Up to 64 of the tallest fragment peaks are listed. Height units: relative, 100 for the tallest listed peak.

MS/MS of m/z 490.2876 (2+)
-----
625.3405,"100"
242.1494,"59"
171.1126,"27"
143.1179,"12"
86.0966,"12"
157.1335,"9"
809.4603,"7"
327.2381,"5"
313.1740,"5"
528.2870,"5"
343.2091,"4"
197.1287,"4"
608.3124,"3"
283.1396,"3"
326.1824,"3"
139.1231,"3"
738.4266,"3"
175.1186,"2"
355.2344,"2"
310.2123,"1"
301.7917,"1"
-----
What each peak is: imm(L/I) at 86.0966, a2 at 143.1179, b2 at 171.1126, y1 at 175.1186, b3 at 242.1494, internal-PGQ at 283.1396, y6^2+ at 313.1740, y3-NH3 at 326.1824, a4 at 327.2381, y3 at 343.2091, b4 at 355.2344, y5 at 528.2870, y6-NH3 at 608.3124, y6 at 625.3405, y7 at 738.4266, y8 at 809.4603
Peptide call: GIAIPGQPAR 0.99
Modifications: none; Formula: C43H74N14O12; Precursor mass error: -0.4 ppm; Cleavages seen: 6 of 9; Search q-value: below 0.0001; Species: Sordaria macrospora; Neutral mass: 978.561 Da

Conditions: The material is from Sordaria macrospora. Sample details: strain: R19027 (wild type); genotype: wild type; genome: PRJNA391581; material: mycelium; time: 7 days; medium: BMM liquid medium; method: trypsin digestion, pH 8. Enzyme: trypsin.